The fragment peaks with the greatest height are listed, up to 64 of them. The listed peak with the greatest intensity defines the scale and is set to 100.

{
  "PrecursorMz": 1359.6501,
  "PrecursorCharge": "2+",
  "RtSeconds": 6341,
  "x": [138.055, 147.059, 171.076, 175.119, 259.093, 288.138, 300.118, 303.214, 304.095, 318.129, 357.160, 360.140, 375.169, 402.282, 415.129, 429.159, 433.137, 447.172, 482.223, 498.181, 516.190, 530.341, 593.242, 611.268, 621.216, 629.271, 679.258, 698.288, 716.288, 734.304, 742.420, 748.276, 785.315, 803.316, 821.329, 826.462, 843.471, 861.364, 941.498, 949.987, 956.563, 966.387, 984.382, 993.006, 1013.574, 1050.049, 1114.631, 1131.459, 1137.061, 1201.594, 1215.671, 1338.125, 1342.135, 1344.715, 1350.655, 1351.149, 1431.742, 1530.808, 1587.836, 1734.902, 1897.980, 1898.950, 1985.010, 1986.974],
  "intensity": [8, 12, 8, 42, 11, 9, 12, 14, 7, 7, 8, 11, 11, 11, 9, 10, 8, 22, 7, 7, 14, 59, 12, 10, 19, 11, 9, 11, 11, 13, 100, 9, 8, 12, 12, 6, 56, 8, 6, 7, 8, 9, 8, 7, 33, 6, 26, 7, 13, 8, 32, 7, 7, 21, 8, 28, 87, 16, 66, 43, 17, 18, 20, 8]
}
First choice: STEEC(pam)LSYFGVSETTGLTPDQVKR
ID confidence: 0.90
PTMs: propionamide on C5
Formula: C116H184N30O43S
Calculated mass: 2717.2854 Da
Mass error: +0.1 ppm
Explained intensity: 80%
Cleavages seen: 20 of 23
Protein: Sarcoplasmic/endoplasmic reticulum calcium ATPase 1 (Atp2a1, Q8R429)
Position in protein: 8-31
Observed mass: 2717.286 Da
Residues whose order the peaks leave open: S1-E3, P19-D20
Peak identities:
b2-H2O	171.08
y1	175.12
int. EE	259.09
int. C(pam)L	288.14
b3-H2O	300.12
y2	303.21
int. EC(pam)	304.10
b3	318.13
int. C(pam)LS-H2O	357.16
int. TEE	360.14
int. C(pam)LS	375.17
y3	402.28
int. EEC(pam)-H2O	415.13
b4-H2O	429.16
int. EEC(pam)	433.14
b4	447.17
y4	530.34
b5	621.22
b6-H2O	716.29
b6	734.30
y6	742.42
b7-H2O	803.32
b7	821.33
y7	843.47
y8	956.56
b8-H2O	966.39
y18++	993.01
y9	1013.57
y10	1114.63
b9	1131.46
y11	1215.67
y12	1344.72
prec-H2O++	1350.66
prec-NH3++	1351.15
y13	1431.74
y14	1530.81
y15	1587.84
y16	1734.90
y17	1897.98
y18	1985.01

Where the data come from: organism=Mus musculus. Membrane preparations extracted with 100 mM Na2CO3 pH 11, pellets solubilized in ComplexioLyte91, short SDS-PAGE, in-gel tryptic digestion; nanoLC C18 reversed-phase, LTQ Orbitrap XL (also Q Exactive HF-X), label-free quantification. The sample: genotype: wild type; material: skeletal muscle; extract: integral membrane fraction (carbonate-extracted); time: adult. The proteins were cleaved with trypsin.